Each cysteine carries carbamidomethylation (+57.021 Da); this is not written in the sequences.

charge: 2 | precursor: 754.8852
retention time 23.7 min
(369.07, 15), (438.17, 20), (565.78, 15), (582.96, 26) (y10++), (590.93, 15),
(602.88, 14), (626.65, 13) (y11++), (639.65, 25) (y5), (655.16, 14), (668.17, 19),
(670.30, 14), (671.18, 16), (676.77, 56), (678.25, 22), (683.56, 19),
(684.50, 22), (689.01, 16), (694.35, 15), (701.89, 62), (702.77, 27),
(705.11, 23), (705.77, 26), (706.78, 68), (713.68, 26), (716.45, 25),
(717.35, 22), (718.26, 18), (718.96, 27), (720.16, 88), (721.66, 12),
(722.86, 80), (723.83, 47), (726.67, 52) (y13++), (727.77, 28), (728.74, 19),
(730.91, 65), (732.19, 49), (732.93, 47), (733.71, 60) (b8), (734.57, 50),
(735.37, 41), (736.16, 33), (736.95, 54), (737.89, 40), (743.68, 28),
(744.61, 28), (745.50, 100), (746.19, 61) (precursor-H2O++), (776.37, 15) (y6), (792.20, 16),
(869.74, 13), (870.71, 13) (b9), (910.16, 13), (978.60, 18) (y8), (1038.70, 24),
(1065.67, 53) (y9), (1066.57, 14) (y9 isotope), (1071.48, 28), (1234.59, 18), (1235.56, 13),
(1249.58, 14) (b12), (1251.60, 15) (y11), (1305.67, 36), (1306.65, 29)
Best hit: GVTSVSTTHYSELK
P(correct): 99%
PTMs: none; Formula: C65H105N17O24; Precursor error: +2.7 ppm; Matched intensity: 19%; Protein: Endonuclease MutS2 (mutS2, A0ABT5ULN1); Protein's organism: Eubacterium limosum; Order taken from the database: V2-T3, Y10-E12, L13-K14

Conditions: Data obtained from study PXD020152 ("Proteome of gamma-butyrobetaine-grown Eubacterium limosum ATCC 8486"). This sample is of Eubacterium limosum origin. Experimental condition: strain: ATCC 8486; genome: CP019962.1; material: cells; treatment: gamma-butyrobetaine as growth substrate; dose: 50 mM; medium: defined anaerobic low salt medium. Proteins were cut into peptides with trypsin. Acquired on Orbitrap Fusion. Fragment masses are of low resolution, good to about 0.5 m/z.